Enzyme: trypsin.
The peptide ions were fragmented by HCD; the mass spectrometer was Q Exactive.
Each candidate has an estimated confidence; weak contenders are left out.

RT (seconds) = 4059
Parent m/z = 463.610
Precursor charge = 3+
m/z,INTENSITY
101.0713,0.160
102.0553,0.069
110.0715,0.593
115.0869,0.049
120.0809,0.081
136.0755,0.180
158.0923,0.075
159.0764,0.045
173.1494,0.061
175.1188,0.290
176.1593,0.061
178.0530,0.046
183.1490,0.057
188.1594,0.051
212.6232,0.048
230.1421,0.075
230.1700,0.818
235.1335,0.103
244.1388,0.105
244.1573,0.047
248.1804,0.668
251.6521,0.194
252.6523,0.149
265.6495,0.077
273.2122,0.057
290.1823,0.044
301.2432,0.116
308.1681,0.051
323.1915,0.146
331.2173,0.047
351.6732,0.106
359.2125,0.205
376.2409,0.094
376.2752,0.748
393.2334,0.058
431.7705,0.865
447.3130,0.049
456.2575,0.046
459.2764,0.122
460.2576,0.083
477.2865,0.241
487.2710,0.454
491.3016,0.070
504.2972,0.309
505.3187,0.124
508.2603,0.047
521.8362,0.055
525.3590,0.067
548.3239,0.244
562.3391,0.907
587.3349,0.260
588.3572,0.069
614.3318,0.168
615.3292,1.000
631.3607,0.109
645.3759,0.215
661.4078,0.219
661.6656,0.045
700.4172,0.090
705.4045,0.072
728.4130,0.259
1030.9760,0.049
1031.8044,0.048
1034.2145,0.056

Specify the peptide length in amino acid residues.
Residue count: 8.

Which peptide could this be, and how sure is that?
(tmt)-EQQLVGEK(tmt)
Conf.: near certain

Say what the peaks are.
{"y1": 376.2752, "y2": 505.3187, "y3": 562.3391, "y4": 661.4078, "b1": 359.2125, "b2": 487.2710, "b3": 615.3292, "b4": 728.4130, "y2-H2O++": 244.1573, "a1": 331.2173, "a2": 459.2764, "a3": 587.3349, "a4": 700.4172, "imm(Q)": 101.0713, "imm(E)": 102.0553, "whole tag": 230.1700}

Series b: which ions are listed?
b1, b2, b3 and b4.

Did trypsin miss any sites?
Missed sites: 0.